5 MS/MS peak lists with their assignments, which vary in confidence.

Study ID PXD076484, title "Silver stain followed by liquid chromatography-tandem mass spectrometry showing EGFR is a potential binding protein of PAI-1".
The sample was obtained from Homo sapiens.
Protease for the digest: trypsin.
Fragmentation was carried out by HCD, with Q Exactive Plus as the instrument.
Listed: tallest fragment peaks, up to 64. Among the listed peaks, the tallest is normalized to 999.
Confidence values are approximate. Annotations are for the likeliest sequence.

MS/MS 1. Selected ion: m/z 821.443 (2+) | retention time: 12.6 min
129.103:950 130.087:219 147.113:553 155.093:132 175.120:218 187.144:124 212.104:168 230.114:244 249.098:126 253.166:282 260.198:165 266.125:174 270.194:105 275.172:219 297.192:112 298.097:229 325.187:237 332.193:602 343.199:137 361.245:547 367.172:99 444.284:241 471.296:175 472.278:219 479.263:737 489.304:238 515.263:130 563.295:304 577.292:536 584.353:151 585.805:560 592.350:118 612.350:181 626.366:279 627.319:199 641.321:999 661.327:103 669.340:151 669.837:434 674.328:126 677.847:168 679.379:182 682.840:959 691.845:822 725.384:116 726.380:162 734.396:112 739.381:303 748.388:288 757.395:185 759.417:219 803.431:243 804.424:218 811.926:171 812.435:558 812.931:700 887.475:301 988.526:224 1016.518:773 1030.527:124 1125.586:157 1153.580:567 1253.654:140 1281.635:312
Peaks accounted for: 147.11 [y1 +K], 260.20 [y2 +L], 361.25 [y3 +T], 489.30 [y4 +Q], 626.37 [y5 +H], 1030.53 [y8 +FQE], 270.19 [b2 +LR], 612.35 [b5 +ENV], 759.42 [b6 +F], 887.48 [b7 +Q], 1016.52 [b8 +E], 1153.58 [b9 +H], 577.29 [b9^2], 1281.64 [b10 +Q], 641.32 [b10^2], 691.85 [b11^2 +T], 748.39 [b12^2 +L], 129.10 [y1-H2O], 130.09 [y1-NH3], 471.30 [y4-H2O], 472.28 [y4-NH3], 677.85 [y11-H2O^2], 253.17 [b2-NH3], 682.84 [b11-H2O^2], 739.38 [b12-H2O^2], 584.35 [a5], 988.53 [a8], 1125.59 [a9], 812.44 [p-H2O^2], 812.93 [p-NH3^2], 212.10 [int(QT-H2O)], 230.11 [int(QT)], 266.13 [int(HQ)], 325.19 [int(QTL-H2O)], 343.20 [int(QTL)], 367.17 [int(HQT)]
First choice: LRENVFQEHQTLK, 99%
Theoretical neutral mass: 1640.8635 Da; Bond coverage: 9 of 12; Neutral mass: 1640.871 Da; Order not shown by the fragments: L1-R2, E3-V5

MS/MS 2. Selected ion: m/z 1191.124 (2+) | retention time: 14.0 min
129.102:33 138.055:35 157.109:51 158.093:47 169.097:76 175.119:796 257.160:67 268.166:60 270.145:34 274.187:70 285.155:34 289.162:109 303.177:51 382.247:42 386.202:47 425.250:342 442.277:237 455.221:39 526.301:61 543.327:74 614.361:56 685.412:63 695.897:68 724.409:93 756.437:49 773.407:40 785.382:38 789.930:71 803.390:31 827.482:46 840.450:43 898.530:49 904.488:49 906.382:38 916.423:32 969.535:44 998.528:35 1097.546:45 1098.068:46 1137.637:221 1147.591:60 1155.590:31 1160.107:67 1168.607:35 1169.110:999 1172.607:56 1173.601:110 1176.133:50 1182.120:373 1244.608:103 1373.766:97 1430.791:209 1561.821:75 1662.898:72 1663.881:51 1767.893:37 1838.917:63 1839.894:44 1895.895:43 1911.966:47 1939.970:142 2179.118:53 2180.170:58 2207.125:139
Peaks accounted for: 175.12 [y1 +R], 274.19 [y2 +V], 442.28 [y4 +PA], 543.33 [y5 +T], 614.36 [y6 +A], 756.44 [y8 +AA], 827.48 [y9 +A], 969.54 [y11 +AA], 1137.64 [y13 +PA], 695.90 [y15^2 +PR], 724.41 [y16^2 +G], 789.93 [y17^2 +M], 840.45 [y18^2 +T], 904.49 [y19^2 +Q], 998.53 [y21^2 +ST], 285.16 [b3 +VAN], 386.20 [b4 +T], 803.39 [b8], 1244.61 [b12], 1767.89 [b19], 1838.92 [b20 +A], 1939.97 [b21 +T], 2207.13 [b24 +PAV], 157.11 [y1-H2O], 158.09 [y1-NH3], 425.25 [y4-NH3], 526.30 [y5-NH3], 1373.77 [y15-NH3], 1430.79 [y16-NH3], 1561.82 [y17-NH3], 1097.55 [y23-NH3^2], 455.22 [b5-H2O], 785.38 [b8-H2O], 916.42 [b9-H2O], 257.16 [a3], 1911.97 [a21], 2179.12 [a24], 1182.12 [p-H2O^2], 169.10 [int(PA)], 268.17 [int(PAV)], 270.15 [int(ATP)]
First choice: VANTSTQTMGPRPAAAAAAATPAVR, 99%
Theoretical neutral mass: 2380.2281 Da; Bond coverage: 16 of 24; Neutral mass: 2380.233 Da; Order not shown by the fragments: V1-N3, S5-T6, P11-R12, P13-A14, P22-A23

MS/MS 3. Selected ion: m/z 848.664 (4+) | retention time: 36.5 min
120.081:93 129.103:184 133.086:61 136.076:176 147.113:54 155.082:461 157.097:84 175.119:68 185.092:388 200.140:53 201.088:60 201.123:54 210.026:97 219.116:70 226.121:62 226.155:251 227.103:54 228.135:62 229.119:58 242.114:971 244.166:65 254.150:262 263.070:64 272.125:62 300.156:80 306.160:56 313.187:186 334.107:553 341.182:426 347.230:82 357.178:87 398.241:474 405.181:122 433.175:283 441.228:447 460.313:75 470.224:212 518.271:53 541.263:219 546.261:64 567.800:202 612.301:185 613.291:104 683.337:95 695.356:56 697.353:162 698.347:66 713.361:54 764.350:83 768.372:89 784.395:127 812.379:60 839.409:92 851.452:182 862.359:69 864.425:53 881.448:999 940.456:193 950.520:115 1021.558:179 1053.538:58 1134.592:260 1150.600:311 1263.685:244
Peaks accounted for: 147.11 [y1 +K], 244.17 [y2 +P], 398.24 [y4 +PG], 784.40 [y9], 881.45 [y10 +P], 441.23 [y10^2], 1134.59 [y13 +PGV], 567.80 [y13^2], 185.09 [b2 +[Acetyl]-AA], 242.11 [b3 +G], 341.18 [b4 +V], 470.22 [b5 +E], 541.26 [b6 +A], 612.30 [b7 +A], 683.34 [b8 +A], 812.38 [b9 +E], 129.10 [y1-H2O], 226.16 [y2-H2O], 864.43 [y10-NH3], 157.10 [a2], 313.19 [a4], 155.08 [int(PG)], 201.09 [int(EA)], 201.12 [int(VE-CO)], 226.12 [int(GAP)], 228.14 [int(AGV)], 229.12 [int(VE)], 254.15 [int(PGV)], 272.13 [int(EAA)], 300.16 [int(VEA)], 357.18 [int(AGVE)]
First choice: [Acetyl]-AAGVEAAAEVAATEIKMEEESGAPGVPSGNGAPGPK, 90%
Theoretical neutral mass: 3390.6249 Da; Bond coverage: 14 of 35; Neutral mass: 3390.627 Da; Order not shown by the fragments: A1-A2, V10-A23, P24-V26, S28-A32, P33-G34
Apparently also in the isolation window: EKQPMVPESLADYITAAYVEMR (3+, m/z 847.75): 175.12 [y1], 306.16 [y2], 768.37 [y6], 839.41 [y7], 940.46 [y8], 1053.54 [y9]

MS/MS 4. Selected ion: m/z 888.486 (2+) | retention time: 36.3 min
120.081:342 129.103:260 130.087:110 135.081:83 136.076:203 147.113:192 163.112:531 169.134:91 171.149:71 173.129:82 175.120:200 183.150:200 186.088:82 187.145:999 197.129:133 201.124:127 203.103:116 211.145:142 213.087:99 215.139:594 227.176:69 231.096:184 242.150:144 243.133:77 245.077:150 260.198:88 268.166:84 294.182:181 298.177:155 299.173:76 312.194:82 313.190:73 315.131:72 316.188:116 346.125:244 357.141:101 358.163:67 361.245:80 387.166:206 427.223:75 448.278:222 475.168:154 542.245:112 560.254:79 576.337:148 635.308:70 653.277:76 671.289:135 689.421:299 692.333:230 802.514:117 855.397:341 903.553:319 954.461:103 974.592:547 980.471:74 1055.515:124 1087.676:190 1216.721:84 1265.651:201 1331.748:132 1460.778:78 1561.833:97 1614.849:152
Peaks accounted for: 147.11 [y1 +K], 260.20 [y2 +L], 361.25 [y3 +T], 448.28 [y4 +S], 576.34 [y5 +Q], 689.42 [y6 +L], 903.55 [y8 +TI], 974.59 [y9 +A], 1087.68 [y10 +I], 1216.72 [y11 +E], 1331.75 [y12 +D], 1460.78 [y13 +E], 1561.83 [y14 +T], 215.14 [b2 +TL], 316.19 [b3 +T], 560.25 [b5 +ED], 129.10 [y1-H2O], 130.09 [y1-NH3], 197.13 [b2-H2O], 298.18 [b3-H2O], 427.22 [b4-H2O], 542.25 [b5-H2O], 671.29 [b6-H2O], 187.15 [a2], 203.10 [int(TE-CO)], 213.09 [int(TE-H2O)], 227.18 [int(IL)], 231.10 [int(TE)], 242.15 [int(LQ)], 243.13 [int(EI)], 245.08 [int(ED)], 346.13 [int(TED)], 358.16 [int(DEI)], 475.17 [int(TEDE)]
First choice: TLTEDEIATILQSTLK, 99%
Theoretical neutral mass: 1774.9564 Da; Bond coverage: 13 of 15; Neutral mass: 1774.957 Da; Order not shown by the fragments: T1-L2, T9-I10

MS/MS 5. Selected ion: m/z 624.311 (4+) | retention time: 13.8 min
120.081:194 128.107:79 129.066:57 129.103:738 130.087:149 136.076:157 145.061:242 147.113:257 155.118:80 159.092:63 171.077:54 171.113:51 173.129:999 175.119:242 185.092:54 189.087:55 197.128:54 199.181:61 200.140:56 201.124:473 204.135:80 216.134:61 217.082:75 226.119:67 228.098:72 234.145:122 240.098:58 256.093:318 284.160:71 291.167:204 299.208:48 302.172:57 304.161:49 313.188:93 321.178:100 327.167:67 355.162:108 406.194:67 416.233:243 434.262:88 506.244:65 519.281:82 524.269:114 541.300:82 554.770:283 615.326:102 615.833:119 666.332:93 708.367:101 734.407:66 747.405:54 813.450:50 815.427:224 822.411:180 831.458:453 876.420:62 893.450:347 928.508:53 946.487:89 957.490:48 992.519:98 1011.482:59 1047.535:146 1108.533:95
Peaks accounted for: 175.12 [y1 +R], 1011.48 [y8], 506.24 [y8^2], 1108.53 [y9 +P], 554.77 [y9^2], 299.21 [b3 +KVA], 666.33 [y11-H2O^2], 822.41 [b8-H2O], 120.08 [immonium F]
First choice: KVAPQNDSFGTQLPPMHQQQSR, 60%
Neutral mass: 2493.215 Da